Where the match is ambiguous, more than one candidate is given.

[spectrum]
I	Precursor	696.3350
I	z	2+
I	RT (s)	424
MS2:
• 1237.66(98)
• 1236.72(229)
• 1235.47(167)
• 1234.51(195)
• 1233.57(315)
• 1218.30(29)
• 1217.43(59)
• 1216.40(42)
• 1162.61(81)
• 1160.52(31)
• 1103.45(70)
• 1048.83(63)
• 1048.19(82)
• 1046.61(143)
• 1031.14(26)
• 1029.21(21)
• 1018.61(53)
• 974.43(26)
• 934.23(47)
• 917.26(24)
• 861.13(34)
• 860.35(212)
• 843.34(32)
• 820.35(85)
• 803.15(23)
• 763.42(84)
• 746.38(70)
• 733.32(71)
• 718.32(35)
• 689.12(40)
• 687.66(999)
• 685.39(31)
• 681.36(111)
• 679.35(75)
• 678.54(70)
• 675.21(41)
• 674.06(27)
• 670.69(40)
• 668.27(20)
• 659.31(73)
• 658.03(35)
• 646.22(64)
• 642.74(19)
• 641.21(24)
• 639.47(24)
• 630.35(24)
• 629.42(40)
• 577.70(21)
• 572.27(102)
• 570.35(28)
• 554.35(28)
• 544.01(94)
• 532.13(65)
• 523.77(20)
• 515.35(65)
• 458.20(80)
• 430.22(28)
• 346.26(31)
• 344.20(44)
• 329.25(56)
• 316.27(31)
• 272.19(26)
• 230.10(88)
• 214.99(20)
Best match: (+229.16)-NNNSSNWGGGR
Reliability: very strong, 99%
Close rivals: none
Formula: C53[13C]4H87N20[15N]O20 | Mass error: +1.0 ppm | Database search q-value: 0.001
Peak annotations:
* 214.99 = y2-NH3
* 272.19 = y3-NH3
* 316.27 = a1
* 344.20 = b1
* 346.26 = y4
* 430.22 = a2
* 458.20 = b2
* 554.35 = b3-H2O
* 572.27 = b3
* 641.21 = b4-H2O
* 646.22 = y6
* 659.31 = b4
* 687.66 = precursor-H2O++
* 718.32 = a5
* 733.32 = y7
* 746.38 = b5
* 820.35 = y8
* 843.34 = b6-NH3
* 860.35 = b6
* 917.26 = y9-NH3
* 1046.61 = b7
* 1103.45 = b8
* 1160.52 = b9
* 1217.43 = b10
* 1218.30 = b10 isotope

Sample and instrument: Species in the dataset: Homo sapiens and Mus musculus. Cleavage enzyme: trypsin. Note that fragmentation was by CID. Expect fragment mass errors of up to 0.5 m/z.